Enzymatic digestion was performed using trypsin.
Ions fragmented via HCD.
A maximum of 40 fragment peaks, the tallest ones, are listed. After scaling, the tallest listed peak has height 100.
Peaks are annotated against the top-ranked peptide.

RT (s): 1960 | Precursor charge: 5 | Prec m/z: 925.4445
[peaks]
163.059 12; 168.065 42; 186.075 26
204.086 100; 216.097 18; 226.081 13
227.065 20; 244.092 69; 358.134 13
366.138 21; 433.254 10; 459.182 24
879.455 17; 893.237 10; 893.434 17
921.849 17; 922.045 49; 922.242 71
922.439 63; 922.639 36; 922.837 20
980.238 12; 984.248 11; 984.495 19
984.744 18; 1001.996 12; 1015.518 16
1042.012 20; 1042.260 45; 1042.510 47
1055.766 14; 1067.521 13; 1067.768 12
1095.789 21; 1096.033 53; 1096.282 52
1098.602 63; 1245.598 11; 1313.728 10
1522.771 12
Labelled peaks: no assignments
Leading candidate: unknown
Measured neutral mass: 4622.186 Da